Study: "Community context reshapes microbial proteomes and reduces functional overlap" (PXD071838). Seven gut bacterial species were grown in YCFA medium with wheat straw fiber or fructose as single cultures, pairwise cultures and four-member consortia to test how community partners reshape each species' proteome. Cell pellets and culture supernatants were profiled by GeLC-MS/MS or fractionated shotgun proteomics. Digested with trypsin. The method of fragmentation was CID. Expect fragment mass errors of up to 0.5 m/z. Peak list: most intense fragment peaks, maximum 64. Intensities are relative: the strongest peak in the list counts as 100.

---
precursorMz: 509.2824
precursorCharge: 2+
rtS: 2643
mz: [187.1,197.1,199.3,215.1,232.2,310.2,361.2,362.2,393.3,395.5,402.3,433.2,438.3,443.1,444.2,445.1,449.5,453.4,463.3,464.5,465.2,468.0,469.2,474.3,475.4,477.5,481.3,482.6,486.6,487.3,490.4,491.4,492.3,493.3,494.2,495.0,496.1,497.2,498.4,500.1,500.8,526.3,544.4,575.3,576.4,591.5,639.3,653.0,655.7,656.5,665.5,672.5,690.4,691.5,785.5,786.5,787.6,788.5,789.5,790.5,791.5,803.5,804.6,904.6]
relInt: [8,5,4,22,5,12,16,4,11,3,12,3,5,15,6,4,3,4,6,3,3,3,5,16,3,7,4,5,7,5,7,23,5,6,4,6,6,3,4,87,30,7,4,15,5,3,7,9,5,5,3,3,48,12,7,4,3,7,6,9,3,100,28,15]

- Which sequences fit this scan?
  ITIDTIEGR (confidence 99%)

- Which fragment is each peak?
  a2 187.1, b2-H2O 197.1, b2 215.1, y2 232.2, b3-H2O 310.2, y3 361.2, y3 isotope 362.2, y7-H2O++ 393.3, y7++ 402.3, b4 443.1, b4 isotope 444.2, y4 474.3, y4 isotope 475.4, p-H2O++ 500.1, b5-H2O 526.3, b5 544.4, y5 575.3, y5 isotope 576.4, b6-H2O 639.3, y6 690.4, y6 isotope 691.5, y7-H2O 785.5, y7 803.5, y7 isotope 804.6, y8 904.6

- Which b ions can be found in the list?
  b2, b4 and b5.

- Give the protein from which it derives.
  DNA-directed DNA polymerase (SAMN02745229_02097, A0A1M5Z9G0, Butyrivibrio fibrisolvens), residues 178 to 186.

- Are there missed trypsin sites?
  Count: 0.